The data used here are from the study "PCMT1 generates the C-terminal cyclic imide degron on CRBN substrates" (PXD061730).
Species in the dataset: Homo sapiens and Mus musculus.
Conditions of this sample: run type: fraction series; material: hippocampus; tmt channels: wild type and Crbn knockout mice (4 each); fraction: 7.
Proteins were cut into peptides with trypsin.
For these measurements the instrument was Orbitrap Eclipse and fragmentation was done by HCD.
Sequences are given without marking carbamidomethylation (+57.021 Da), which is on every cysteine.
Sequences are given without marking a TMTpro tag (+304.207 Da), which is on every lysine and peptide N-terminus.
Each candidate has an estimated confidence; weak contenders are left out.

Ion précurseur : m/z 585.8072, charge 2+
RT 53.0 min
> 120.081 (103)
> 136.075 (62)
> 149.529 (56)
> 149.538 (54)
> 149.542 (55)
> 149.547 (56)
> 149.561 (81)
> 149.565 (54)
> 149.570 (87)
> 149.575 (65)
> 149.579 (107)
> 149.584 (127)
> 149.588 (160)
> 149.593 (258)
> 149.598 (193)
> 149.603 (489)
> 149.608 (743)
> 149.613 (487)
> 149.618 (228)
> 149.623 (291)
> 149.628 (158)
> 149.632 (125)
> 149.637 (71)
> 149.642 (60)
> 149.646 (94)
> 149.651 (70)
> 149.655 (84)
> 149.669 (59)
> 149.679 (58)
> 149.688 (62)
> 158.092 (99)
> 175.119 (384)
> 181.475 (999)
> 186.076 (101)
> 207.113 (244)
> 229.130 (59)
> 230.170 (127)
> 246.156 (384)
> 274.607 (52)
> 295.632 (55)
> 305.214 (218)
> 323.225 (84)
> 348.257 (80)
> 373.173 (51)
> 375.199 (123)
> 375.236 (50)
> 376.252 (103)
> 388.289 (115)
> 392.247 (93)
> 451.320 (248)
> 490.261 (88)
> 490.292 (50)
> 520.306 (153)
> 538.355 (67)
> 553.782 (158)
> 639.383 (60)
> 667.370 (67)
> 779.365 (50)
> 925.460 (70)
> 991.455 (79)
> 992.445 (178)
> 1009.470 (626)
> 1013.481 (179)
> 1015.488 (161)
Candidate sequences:
  SQFEEAR, probability 98%
Monoisotopic mass: 1169.6001 Da | Share of listed intensity explained: 18% | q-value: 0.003 | From protein: Probable inactive tRNA-specific adenosine deaminase-like protein 3 (Adat3, Q6PAT0) | Location: 137-143 | Species: Mus musculus | Observed mass: 1169.600 Da
Fragment assignments:
120.081: imm F
158.092: y1-17
175.119: y1
229.130: y2-17
246.156: y2
305.214: tag ion
375.199: y3
392.247: b1
520.306: b2
639.383: a3
667.370: b3
779.365: y6
925.460: b5